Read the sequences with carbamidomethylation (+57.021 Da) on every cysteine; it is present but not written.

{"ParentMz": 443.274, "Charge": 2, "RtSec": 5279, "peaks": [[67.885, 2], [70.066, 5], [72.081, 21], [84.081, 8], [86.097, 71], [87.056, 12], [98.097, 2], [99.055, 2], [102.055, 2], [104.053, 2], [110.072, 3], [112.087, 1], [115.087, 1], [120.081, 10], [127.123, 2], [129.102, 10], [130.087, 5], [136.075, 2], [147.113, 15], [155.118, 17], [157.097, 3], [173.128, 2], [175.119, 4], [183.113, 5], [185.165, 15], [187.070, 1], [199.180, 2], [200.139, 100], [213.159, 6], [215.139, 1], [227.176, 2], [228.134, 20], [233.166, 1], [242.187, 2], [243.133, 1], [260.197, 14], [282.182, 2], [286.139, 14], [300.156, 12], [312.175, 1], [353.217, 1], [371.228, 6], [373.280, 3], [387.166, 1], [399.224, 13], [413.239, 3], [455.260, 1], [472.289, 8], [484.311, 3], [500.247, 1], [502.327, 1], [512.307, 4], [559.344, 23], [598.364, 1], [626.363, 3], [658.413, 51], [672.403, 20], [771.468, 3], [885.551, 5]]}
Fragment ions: 72.081 [immonium V] | 84.081 [immonium K-NH3] | 86.097 [immonium L/I] | 129.102 [a1] | 130.087 [y1-NH3] | 147.113 [y1] | 157.097 [b1] | 185.165 [int VI-CO] | 187.070 [int AD] | 199.180 [int IL-CO] | 200.139 [a2] | 213.159 [int VI] | 227.176 [int IL] | 228.134 [b2] | 242.187 [y2-H2O] | 260.197 [y2] | 286.139 [int ADV] | 373.280 [y3] | 399.224 [int ADVI] | 658.413 [y6]
Proposed peptide: (carb)-LAADVILK
Certainty: 85%
Runners-up: anything else - 15%
Monoisotopic mass: 884.5331 Da

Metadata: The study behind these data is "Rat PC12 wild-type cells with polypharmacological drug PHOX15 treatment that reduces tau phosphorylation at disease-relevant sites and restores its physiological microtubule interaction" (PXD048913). Source organism: Rattus norvegicus. The proteins underwent trypsin digestion. Mass spectrometer used: Q Exactive.